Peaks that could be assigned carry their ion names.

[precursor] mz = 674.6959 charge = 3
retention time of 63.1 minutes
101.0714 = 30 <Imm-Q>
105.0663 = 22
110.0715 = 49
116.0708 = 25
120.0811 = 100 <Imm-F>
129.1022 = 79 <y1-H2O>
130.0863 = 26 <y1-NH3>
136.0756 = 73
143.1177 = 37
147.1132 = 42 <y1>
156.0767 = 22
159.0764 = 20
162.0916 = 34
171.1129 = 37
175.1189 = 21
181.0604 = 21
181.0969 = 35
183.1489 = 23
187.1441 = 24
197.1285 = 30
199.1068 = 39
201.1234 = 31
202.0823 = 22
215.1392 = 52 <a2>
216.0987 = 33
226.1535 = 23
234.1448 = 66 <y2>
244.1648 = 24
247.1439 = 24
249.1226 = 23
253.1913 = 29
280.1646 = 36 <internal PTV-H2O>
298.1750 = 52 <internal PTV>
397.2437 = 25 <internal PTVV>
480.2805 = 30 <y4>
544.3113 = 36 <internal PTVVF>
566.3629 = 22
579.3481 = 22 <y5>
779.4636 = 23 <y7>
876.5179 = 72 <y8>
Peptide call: ELLNSM(ox)NISQPTVVFVSK
Est. probability: 0.85
Other contenders: anything else 0.15
PTMs: oxidation on M6 | Formula: C89H148N22O29S | Bonds covered: 6 of 17 | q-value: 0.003

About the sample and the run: enzyme=trypsin. The measurements used Q Exactive as the mass spectrometer and HCD for fragmentation.